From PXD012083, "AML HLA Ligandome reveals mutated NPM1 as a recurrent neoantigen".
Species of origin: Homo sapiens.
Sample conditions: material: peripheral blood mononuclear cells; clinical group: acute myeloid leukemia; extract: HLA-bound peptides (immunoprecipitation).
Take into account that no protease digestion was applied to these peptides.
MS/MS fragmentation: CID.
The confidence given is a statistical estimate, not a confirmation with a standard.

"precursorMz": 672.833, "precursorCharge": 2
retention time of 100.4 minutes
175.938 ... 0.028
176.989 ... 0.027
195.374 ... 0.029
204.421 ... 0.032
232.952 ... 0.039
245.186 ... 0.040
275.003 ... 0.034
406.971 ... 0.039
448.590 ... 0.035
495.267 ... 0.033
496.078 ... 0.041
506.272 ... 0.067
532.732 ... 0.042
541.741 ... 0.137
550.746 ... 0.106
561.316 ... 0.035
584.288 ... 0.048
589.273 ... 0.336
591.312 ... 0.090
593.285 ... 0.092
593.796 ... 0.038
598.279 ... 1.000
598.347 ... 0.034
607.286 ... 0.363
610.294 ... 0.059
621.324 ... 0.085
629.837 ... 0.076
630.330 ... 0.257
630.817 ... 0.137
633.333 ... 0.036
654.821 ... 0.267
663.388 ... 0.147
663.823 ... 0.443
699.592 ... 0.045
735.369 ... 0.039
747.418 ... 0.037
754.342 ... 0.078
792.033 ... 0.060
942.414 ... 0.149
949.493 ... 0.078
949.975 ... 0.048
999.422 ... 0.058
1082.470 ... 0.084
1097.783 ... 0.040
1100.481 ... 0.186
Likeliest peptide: HSLGGGTGSGMGTLL, 0.90
Chemical formula: C55H93N17O20S
Theoretical neutral mass: 1343.6503 Da
Intensity explained: 55%
Bond coverage: 6 of 14
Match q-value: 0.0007
Neutral mass: 1343.651 Da
Order not fixed by the main ion series: H1-T7, G8-S9, G10-M11
Fragment assignments: y2 +LL 245.19 | y6 591.31 | y8 +GS 735.37 | b7 610.29 | b9 +GS 754.34 | b11 +GM 942.41 | b12 +G 999.42 | b13 +T 1100.48 | b13++ 550.75 | b14++ +L 607.29 | b13-H2O 1082.47 | b13-H2O++ 541.74 | b14-H2O++ 598.28 | precursor-H2O++ 663.82